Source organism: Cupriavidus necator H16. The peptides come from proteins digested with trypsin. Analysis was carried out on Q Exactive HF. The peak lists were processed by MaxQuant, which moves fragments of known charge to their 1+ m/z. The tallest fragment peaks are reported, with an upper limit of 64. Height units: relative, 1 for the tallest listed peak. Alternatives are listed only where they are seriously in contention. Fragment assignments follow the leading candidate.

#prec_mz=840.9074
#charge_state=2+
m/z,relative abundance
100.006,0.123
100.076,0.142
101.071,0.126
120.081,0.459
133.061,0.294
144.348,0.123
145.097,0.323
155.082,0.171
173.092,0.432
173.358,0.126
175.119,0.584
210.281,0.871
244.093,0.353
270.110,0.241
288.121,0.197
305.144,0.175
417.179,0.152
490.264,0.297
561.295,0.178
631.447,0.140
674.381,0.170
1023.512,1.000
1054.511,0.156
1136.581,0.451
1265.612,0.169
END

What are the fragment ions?
mz,ion
175.119,y1 +R
490.264,y4 +SVE
561.295,y5 +A
674.381,y6 +L
1023.512,y9 +SDF
1136.581,y10 +L
1265.612,y11 +E
173.092,b2 +AT
288.121,b3 +D
155.082,b2-H2O
270.110,b3-H2O
145.097,a2
244.093,internal DQ
101.071,imm Q
120.081,imm F

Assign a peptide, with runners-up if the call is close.
- ATDQELSDFLASVER (0.99)

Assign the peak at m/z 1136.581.
The signal at m/z 1136.581 corresponds to y10, namely the last 10 residues (LSDFLASVER), charge 1+.

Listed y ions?
y1, y4, y5, y6, y9, y10 and y11.

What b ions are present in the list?
b2 and b3.

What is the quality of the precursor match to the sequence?
The error is 0.0 ppm, given a calculated m/z of 840.9074.